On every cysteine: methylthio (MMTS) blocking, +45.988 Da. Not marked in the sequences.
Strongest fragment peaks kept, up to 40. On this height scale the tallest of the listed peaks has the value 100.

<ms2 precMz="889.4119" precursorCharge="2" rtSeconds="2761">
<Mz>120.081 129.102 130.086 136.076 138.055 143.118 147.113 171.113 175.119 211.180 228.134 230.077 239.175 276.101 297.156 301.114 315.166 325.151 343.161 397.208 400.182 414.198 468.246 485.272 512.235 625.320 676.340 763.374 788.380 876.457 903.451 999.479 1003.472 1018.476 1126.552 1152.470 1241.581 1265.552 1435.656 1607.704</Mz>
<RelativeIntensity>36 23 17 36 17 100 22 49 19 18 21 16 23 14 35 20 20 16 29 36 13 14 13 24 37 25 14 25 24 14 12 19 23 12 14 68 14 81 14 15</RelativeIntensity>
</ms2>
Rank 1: AVGDGILCNTYIDSYK, probability 0.99
Modifications: only the fixed ones
Chemical formula: C77H120N18O26S2
Calculated mass: 1776.8063 Da
Precursor mass error: +1.7 ppm
Intensity explained: 66%
Backbone bonds with an ion: 12 of 15
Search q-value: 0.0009
Organism: Homo sapiens
Order taken from the database: A1-V2, N9-T10, S14-Y15
Marked peaks:
mz,ion
143.118,a2
1265.552,y10
1152.470,y9
171.113,b2
512.235,y4
397.208,y3
136.076,imm Y
343.161,b4
625.320,y5
788.380,y6
1003.472,y8
129.102,y1-H2O
147.113,y1
228.134,b3
315.166,a4
130.086,y1-NH3
230.077,GDG internal
325.151,b4-H2O
1607.704,y14
1435.656,y12
400.182,b5

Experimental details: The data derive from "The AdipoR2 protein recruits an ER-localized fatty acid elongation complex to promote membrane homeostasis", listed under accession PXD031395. Organisms in this study: Caenorhabditis elegans and Homo sapiens. Digestion: trypsin. Fragmentation method: HCD.